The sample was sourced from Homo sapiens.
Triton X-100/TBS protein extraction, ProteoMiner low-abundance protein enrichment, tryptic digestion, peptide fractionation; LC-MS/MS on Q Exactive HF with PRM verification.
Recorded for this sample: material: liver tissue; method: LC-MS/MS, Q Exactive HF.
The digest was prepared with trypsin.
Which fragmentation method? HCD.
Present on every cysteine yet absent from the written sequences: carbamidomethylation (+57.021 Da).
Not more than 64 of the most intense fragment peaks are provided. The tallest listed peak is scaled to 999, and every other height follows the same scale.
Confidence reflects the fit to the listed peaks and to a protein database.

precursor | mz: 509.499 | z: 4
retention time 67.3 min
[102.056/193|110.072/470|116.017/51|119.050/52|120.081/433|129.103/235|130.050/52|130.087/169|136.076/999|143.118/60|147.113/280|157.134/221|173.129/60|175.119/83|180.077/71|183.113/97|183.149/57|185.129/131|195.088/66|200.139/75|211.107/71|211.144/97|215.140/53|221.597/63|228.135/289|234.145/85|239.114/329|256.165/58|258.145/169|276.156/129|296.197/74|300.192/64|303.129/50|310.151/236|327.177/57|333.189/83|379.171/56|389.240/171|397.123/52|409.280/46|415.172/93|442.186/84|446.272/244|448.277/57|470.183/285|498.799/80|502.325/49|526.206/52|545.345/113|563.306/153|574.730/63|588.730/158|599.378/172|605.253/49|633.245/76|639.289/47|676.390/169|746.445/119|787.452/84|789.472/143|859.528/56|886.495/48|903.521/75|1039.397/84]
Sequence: THACYEYNHIFPLLEK
Assignment confidence: 99%
Competing matches: none
Chemical formula: C94H135N23O26S; Calculated monoisotopic mass: 2033.9669 Da; Share of listed intensity explained: 62%; Residues whose order the peaks leave open: T1-H2, E6-N8
Peaks accounted for: imm E (102.056) | imm H (110.072) | imm F (120.081) | y(1)-18 (129.103) | y(1)-17 (130.087) | imm Y (136.076) | y(1) (147.113) | PL-28 internal (183.149) | PL internal (211.144) | b(2) (239.114) | y(2)-18 (258.145) | y(2) (276.156) | y(5)^2 (300.192) | b(3) (310.151) | y(3) (389.240) | YNH internal (415.172) | a(4) (442.186) | b(4) (470.183) | y(8)^2 (498.799) | y(4) (502.325) | b(9)^2 (588.730) | y(5) (599.378) | a(5) (605.253) | b(5) (633.245) | y(6) (746.445) | y(7) (859.528) | b(8) (1039.397)